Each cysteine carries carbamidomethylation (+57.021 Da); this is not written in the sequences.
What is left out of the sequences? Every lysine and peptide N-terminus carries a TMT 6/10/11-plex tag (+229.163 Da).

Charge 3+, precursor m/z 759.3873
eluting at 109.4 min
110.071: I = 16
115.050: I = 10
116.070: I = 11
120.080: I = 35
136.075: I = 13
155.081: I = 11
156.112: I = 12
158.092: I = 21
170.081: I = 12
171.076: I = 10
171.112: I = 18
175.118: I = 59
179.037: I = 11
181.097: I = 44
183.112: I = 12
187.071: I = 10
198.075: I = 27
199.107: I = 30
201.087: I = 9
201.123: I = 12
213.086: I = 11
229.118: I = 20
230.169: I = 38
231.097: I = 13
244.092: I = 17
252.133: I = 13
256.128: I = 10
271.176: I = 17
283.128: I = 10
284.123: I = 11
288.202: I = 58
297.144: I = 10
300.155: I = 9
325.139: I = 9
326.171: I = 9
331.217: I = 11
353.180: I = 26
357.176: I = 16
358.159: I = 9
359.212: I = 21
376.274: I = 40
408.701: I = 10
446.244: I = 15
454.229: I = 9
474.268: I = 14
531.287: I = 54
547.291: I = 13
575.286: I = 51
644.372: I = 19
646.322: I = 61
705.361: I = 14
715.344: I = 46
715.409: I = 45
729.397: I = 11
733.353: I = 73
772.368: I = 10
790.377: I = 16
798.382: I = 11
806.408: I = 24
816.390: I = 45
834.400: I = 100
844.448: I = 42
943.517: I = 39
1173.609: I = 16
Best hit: ESEASTPTATEVEALGGELR
How sure: 0.99
Precursor mass error: +0.8 ppm; Intensity explained: 75%; Bond coverage: 15 of 19; From protein: FERM domain-containing protein 5 (FRMD5, Q7Z6J6); Protein positions: 461-480; Taxon: Homo sapiens
Annotation: 175.118 is y1, 288.202 is y2, 474.268 is y4, 531.287 is y5, 644.372 is y6, 715.409 is y7, 844.448 is y8, 943.517 is y9, 1173.609 is y11, 359.212 is b1, 446.244 is b2, 575.286 is b3, 646.322 is b4, 733.353 is b5, 834.400 is b6, 158.092 is y1-17, 271.176 is y2-17, 715.344 is b5-18, 816.390 is b6-18, 331.217 is a1, 547.291 is a3, 705.361 is a5, 806.408 is a6, 115.050 is int. GG, 171.112 is int. LG, 181.097 is int. TP-18, 187.071 is int. GE, 199.107 is int. TP, 201.087 is int. EA, 201.123 is int. EV-28, 213.086 is int. TE-18, 229.118 is int. EV, 231.097 is int. TE, 244.092 is int. GGE, 300.155 is int. TPT, 357.176 is int. ASTP, 358.159 is int. EVE, 230.169 is whole tag

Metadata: The sample was sourced from Homo sapiens. Sample details: strain: HuCCT1; material: biliary tract cancer cells; extract: whole proteome. Protein cleavage by trypsin. Acquisition instrument: Q Exactive.